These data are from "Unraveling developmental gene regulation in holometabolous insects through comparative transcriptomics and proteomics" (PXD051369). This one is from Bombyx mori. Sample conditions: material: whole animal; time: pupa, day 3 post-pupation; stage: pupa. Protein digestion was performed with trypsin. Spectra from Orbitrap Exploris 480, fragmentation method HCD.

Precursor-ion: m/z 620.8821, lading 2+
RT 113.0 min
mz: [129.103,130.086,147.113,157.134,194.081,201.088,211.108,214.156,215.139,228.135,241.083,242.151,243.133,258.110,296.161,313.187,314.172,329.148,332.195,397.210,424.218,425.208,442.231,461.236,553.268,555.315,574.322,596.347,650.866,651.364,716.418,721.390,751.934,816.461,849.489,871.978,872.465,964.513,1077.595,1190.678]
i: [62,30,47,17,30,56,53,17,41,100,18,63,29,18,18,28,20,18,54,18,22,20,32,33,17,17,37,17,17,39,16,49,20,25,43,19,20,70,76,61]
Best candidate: EILELLVNGLK, 60%
Precursor neutral mass: 1239.750 Da
Annotation: 129.103 (y1-H2O+); 130.086 (y1-NH3+); 147.113 (y1+); 215.139 (a2+); 243.133 (b2+)
Further peaks fit a co-eluting peptide: VQEALQLLDKFLEGQK/3 at m/z 620.35, with 228.135 (b2+); 332.195 (y3+); 461.236 (y4+); 574.322 (y5+); 721.390 (y6+); 964.513 (y8+); 1077.595 (y9+); 1190.678 (y10+)